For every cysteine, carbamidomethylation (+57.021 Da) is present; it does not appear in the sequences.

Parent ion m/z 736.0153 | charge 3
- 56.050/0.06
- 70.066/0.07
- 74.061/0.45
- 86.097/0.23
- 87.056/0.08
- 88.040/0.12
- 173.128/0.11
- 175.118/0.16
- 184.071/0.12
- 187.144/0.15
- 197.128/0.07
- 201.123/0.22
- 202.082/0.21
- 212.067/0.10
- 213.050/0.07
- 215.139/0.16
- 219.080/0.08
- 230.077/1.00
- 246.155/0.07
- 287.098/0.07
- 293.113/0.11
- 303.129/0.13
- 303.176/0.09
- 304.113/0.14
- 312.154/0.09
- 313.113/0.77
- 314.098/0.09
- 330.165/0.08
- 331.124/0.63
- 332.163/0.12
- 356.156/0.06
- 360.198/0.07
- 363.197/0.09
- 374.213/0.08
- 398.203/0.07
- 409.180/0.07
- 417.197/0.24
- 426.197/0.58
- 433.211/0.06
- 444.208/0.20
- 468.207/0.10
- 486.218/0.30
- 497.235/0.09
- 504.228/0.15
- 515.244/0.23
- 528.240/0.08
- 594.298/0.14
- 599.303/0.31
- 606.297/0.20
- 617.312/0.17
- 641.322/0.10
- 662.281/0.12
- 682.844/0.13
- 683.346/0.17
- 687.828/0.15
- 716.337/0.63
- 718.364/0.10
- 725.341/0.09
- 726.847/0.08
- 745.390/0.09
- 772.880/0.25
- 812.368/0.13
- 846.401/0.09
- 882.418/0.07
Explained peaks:
mz,ion
175.118,y1
246.155,y2
360.198,y3
745.390,y7
606.297,y12^2
687.828,y13^2
716.337,y14^2
772.880,y15^2
846.401,y16^2
230.077,b2
331.124,b3
444.208,b4
515.244,b5
662.281,b6
212.067,b2-18
213.050,b2-17
313.113,b3-18
314.098,b3-17
426.197,b4-18
497.235,b5-18
87.056,a1
202.082,a2
303.129,a3
173.128,internal SL-28
187.144,internal TL-28
197.128,internal TL-18
201.123,internal SL
215.139,internal TL
219.080,internal AM(+15.99)
312.154,internal DTL-18
330.165,internal DTL
332.163,internal LAM(+15.99)
433.211,internal TLAM(+15.99)
74.061,imm(T)
86.097,imm(L/I)
88.040,imm(D)
Matches:
#1 NDTLAM(+15.99)IGYGSQGHGQSLNAR (98%)
Mods: oxidation on M6
Elemental formula: C90H144N30O33S
Monoisotopic mass: 2205.0233 Da
Precursor mass error: +0.4 ppm
Bonds covered: 12 of 20
Organism: Cryptococcus neoformans
Precursor neutral mass: 2205.024 Da

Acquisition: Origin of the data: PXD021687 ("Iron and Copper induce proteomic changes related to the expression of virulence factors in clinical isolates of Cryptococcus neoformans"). organism=Cryptococcus neoformans VNI. Experimental condition: strain: clinical isolate 2807 (VNI); material: cytoplasmic protein extract of yeast cells; medium: minimal medium. Proteins were proteolysed with trypsin. The mass spectrometer was Q Exactive HF.